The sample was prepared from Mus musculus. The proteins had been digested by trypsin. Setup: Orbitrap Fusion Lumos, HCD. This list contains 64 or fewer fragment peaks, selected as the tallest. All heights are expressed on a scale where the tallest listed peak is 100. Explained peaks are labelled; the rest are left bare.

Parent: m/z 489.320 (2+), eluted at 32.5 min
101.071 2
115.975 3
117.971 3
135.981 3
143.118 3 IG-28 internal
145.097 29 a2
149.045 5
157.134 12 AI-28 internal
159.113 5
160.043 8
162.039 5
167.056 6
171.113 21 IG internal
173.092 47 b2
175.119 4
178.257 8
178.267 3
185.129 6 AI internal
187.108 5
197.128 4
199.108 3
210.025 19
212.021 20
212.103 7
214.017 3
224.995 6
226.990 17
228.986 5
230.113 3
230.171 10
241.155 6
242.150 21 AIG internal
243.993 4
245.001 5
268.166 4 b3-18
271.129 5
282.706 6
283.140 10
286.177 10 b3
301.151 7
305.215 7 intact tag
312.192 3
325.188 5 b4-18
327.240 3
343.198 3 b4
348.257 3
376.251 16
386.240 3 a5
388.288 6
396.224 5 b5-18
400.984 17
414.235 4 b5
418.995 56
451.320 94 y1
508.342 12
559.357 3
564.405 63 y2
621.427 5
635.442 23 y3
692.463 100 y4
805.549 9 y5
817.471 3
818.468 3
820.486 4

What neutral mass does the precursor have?
976.625 Da, found by subtracting 1.00728 from the m/z and multiplying the difference by 2.

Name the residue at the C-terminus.
Lysine [K].

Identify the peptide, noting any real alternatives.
{"TAIGALK[+304.2071]": "good, 95%"}

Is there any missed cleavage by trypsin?
No missed cleavages.

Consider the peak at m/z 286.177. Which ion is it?
You are looking at b3 at m/z 286.177, which corresponds to the first 3 residues (TAI), charge 1+.